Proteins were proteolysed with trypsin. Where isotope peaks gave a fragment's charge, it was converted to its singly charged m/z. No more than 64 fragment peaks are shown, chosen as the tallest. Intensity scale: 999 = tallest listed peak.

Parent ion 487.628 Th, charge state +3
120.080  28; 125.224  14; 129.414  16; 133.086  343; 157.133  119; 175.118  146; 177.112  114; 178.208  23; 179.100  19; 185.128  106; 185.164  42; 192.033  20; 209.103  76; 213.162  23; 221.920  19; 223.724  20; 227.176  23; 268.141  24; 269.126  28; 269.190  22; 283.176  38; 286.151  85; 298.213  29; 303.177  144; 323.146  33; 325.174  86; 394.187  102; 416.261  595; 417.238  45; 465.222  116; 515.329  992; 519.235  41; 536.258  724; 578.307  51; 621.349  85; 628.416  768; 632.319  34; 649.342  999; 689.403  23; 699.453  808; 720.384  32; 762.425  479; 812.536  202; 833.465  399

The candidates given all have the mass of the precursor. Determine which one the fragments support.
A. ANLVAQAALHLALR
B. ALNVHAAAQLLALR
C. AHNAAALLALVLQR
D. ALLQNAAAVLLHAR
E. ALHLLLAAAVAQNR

Answer: C
Count the b and y ions that match: 1 for A, 2 for B, 17 for C, 3 for D and 2 for E.

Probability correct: 99%
Marked peaks:
157.133: int. AL-28
175.118: y1
185.128: int. AL
185.164: int. LV-28
209.103: b2
213.162: int. LV
227.176: int. LL
286.151: y2-17
298.213: int. ALL
303.177: y2
323.146: b3
325.174: b7^2
394.187: b4
416.261: y3
417.238: b9^2
465.222: b5
515.329: y4
519.235: b6-17
536.258: b6
621.349: a7
628.416: y5
632.319: b7-17
649.342: b7
699.453: y6
762.425: b8
812.536: y7
833.465: b9